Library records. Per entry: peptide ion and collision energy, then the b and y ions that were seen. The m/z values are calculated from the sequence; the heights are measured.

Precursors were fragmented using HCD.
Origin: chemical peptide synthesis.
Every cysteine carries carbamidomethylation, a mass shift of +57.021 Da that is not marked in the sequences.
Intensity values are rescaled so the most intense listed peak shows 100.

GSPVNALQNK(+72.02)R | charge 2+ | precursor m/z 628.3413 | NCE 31
145.06 [5] "b2"
175.12 [89] "y1"
242.11 [25] "b3"
365.71 [2] "y5^2"
375.24 [26] "y2"
401.23 [7] "y6^2"
455.22 [7] "b5"
458.25 [3] "y7^2"
489.28 [42] "y3"
507.79 [2] "y8^2"
526.26 [26] "b6"
556.31 [70] "y9^2"
599.83 [6] "y10^2"
617.34 [65] "y4"
639.35 [3] "b7"
730.42 [58] "y5"
767.40 [2] "b8"
801.46 [45] "y6"
915.50 [100] "y7"
1014.57 [24] "y8"
1111.62 [8] "y9"

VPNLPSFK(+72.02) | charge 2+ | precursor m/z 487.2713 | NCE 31
197.13 [10] "b2"
219.13 [100] "y1"
311.17 [18] "b3"
366.20 [24] "y2"
424.26 [22] "b4"
453.23 [3] "y3"
521.31 [2] "b5"
550.29 [19] "y4"
608.34 [11] "b6"
663.37 [1] "y5"
755.41 [6] "b7"
777.41 [1] "y6"
874.47 [1] "y7"

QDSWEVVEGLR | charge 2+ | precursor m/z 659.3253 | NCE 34
175.12 [23] "y1"
244.09 [23] "b2"
288.20 [3] "y2"
331.12 [16] "b3"
345.22 [40] "y3"
474.27 [37] "y4"
573.34 [76] "y5"
646.25 [1] "b5"
672.40 [90] "y6"
801.45 [100] "y7"
987.53 [37] "y8"
1074.56 [72] "y9"
1189.58 [21] "y10"